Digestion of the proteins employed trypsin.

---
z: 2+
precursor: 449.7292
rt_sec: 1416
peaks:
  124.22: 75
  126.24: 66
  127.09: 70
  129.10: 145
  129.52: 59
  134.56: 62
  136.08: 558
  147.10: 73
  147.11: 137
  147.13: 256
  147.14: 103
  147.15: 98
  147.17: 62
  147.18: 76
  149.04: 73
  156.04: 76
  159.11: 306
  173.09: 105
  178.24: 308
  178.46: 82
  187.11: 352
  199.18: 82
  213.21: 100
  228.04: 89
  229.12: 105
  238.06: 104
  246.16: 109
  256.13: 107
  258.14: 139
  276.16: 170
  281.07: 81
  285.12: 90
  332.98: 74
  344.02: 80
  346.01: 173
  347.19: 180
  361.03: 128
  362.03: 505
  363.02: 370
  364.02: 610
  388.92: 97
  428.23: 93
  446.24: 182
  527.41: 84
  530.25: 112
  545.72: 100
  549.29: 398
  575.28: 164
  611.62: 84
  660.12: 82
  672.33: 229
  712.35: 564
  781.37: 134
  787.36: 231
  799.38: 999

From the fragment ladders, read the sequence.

Precursor m/z 449.7292, charge 2+, neutral mass 897.444 Da.

The y ions, taken from the C-terminus, build up from water plus a proton (19.018):
y1 147.11: +128.09 = K
y2 276.16: +129.05 = E
y3 347.19: +71.03 = A
y5 549.29: +202.10 = a mass that would fit T + T
y6 712.35: +163.06 = Y
y7 799.38: +87.03 = S
The whole peptide (MH+) lies 99.07 above the last y ion, matching V

Putting the steps together: VSY[202.10]AEK. This is not a full sequence.

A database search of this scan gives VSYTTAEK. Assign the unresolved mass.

- TT: calculated 202.095, observed 202.10
The whole peptide comes to 897.444 Da, against 897.444 measured.

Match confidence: 99%
Peak assignments: y1-H2O (129.10), immonium Y (136.08), y1 (147.11), a2 (159.11), b2 (187.11), y2-H2O (258.14), y2 (276.16), y3 (347.19), y5 (549.29), y6 (712.35), y7-H2O (781.37), y7 (799.38)